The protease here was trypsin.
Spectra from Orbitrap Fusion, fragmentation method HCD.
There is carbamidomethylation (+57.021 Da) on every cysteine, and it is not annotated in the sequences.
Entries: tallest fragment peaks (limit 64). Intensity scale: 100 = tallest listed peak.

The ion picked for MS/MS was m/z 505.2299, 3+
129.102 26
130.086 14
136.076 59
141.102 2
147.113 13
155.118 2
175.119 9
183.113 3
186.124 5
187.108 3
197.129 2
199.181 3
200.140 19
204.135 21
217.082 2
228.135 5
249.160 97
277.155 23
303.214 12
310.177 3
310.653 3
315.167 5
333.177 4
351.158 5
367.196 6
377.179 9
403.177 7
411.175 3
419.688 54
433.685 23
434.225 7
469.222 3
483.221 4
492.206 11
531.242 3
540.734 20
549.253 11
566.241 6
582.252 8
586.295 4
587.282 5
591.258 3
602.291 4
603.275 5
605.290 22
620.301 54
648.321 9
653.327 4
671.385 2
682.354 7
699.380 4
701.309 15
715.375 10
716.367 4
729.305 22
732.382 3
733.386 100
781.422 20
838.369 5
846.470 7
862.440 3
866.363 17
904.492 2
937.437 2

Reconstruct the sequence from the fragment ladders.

The 3+ precursor ion, m/z 505.2299, has neutral mass 1512.668 Da.

The y ladder begins at 19.018 (water plus a proton) and is read from the C-terminus:
y1 147.113: +128.095 = K
y2 204.135: +57.022 = G
y3 333.177: +129.042 = E
y4 434.225: +101.048 = T
y5 549.253: +115.028 = D
y6 648.321: +99.068 = V
The last y ion falls 865.35 short of MH+, which corresponds to a gap, not read here

b ladder from the N-terminus, baseline proton = 1.007:
b? 403.177: +402.170 = a gap, not read here
b? 566.241: +163.064 = Y
b? 729.305: +163.064 = Y
b? 866.363: +137.058 = H

These steps get as far as <gap 402.170>YYHVDTEGK, leaving the gaps open.

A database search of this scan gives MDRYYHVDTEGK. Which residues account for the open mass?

402.170 = MDR (calculated 402.169)
The peptide's calculated mass is 1512.667 Da.

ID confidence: 98%
Peak identities:
129.102,y1-H2O
130.086,y1-NH3
136.076,immonium Y
147.113,y1
186.124,y2-H2O
187.108,y2-NH3
204.135,y2
315.167,y3-H2O
333.177,y3
403.177,b3
433.685,b6^2
434.225,y4
483.221,b7^2
531.242,y5-H2O
540.734,b8^2
549.253,y5
566.241,b4
582.252,b9-H2O^2
591.258,b9^2
648.321,y6
701.309,a5
729.305,b5
838.369,a6
866.363,b6